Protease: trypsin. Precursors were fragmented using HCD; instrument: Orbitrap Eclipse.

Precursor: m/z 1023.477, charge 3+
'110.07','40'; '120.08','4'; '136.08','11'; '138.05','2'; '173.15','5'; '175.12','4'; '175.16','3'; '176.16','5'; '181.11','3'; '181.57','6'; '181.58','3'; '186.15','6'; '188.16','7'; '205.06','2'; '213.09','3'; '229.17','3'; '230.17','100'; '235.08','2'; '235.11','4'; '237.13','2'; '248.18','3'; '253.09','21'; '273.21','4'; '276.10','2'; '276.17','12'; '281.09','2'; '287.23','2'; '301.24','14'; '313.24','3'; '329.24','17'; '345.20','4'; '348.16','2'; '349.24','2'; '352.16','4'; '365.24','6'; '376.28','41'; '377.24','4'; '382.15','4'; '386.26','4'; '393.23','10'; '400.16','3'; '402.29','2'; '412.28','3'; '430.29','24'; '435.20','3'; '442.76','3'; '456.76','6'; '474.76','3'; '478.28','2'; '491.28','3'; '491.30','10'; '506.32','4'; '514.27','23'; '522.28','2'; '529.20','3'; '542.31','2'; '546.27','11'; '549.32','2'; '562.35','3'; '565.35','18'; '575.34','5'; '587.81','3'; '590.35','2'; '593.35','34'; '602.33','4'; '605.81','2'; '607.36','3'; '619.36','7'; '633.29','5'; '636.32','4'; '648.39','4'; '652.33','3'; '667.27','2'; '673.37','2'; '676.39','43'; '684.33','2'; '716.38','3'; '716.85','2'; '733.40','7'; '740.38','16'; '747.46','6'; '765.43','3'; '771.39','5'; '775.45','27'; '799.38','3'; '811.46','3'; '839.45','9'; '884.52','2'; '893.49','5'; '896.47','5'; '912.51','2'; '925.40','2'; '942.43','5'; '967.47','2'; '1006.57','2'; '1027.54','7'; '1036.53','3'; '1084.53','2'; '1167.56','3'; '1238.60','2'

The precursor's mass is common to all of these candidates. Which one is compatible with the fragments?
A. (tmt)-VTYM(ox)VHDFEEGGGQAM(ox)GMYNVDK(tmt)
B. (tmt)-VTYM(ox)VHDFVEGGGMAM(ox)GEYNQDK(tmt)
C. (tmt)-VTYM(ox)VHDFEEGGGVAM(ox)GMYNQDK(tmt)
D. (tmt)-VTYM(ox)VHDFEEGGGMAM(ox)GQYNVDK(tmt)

Option C. Matches (b and y ions) = 10 for A, 12 for B, 14 for C and 10 for D.

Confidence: 95%
Peak identities: 230.17 intact tag; 676.39 b4-CH4SO; 376.28 y1; 110.07 imm(H); 593.35 b3; 775.45 b5-CH4SO; 430.29 b2; 565.35 a3; 329.24 b1; 740.38 b4; 301.24 a1; 136.08 imm(Y); 546.27 b7^2; 491.30 y2; 839.45 b5; 733.40 y4; 619.36 y3; 1027.54 b7-CH4SO; 896.47 y5; 575.34 b3-H2O; 120.08 imm(F); 602.33 y3-NH3; 352.16 internal VHD; 811.46 a5; 412.28 b2-H2O; 529.20 internal HDFE; 400.16 internal HDF; 716.38 y4-NH3; 1167.56 y8-CH4SO; 1238.60 b8; 684.33 b9^2; 912.51 b6-CH4SO; 402.29 a2; 1084.53 y7; 276.10 internal AM(ox)G